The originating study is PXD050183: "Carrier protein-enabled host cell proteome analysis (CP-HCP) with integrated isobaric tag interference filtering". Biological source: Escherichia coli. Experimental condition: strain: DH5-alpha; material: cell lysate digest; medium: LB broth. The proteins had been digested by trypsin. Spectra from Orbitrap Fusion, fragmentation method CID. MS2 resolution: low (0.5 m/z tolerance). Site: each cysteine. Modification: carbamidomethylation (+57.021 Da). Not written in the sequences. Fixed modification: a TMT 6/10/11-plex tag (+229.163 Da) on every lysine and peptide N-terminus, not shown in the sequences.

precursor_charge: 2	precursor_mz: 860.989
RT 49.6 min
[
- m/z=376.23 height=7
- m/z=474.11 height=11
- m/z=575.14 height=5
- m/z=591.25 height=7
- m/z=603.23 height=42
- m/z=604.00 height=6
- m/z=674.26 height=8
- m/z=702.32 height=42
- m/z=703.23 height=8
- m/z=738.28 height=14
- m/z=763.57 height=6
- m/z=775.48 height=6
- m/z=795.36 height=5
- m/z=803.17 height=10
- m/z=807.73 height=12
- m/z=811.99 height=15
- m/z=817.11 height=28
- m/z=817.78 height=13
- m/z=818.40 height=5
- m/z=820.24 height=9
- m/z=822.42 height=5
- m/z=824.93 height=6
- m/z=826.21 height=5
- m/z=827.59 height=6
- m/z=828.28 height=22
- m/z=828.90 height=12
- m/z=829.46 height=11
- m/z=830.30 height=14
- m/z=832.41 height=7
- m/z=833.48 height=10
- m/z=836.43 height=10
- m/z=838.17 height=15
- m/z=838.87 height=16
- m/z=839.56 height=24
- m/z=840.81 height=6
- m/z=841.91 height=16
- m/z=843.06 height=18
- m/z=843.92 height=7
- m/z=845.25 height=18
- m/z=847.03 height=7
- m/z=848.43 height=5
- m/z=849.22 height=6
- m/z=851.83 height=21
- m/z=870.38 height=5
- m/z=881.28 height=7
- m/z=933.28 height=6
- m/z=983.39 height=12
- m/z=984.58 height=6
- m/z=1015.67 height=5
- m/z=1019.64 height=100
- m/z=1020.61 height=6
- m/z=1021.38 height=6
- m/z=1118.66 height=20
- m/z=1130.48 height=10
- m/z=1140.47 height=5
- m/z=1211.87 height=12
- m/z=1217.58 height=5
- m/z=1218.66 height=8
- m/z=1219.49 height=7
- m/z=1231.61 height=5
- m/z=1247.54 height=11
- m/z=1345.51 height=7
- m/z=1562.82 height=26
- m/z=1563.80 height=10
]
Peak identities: y1 = 376.23, b2 = 474.11, a3 = 575.14, y3 = 591.25, b3 = 603.23, a4 = 674.26, b4 = 702.32, b4 isotope = 703.23, y4 = 738.28, y5-H2O = 833.48, precursor-H2O 2+ = 851.83, b6 = 870.38, b7 = 983.39, b7 isotope = 984.58, y7 = 1019.64, y7 isotope = 1020.61, y8 = 1118.66, b8 = 1130.48, b9 = 1231.61, y9 = 1247.54, b10 = 1345.51
Peptide: DEEVPALFTNK
Assignment confidence: secure, 99%
Mods: only the fixed ones
Molecular formula: C72[13C]8H127N15[15N]2O24
Calculated monoisotopic mass: 1719.9449 Da
Intensity explained: 44%
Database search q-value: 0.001
Protein match: Hydrogenase 2 maturation protease (hybD, P37182)
Protein positions: 79-89
Measured neutral mass: 1719.963 Da
Order not fixed by the main ion series: D1-E2, P5-A6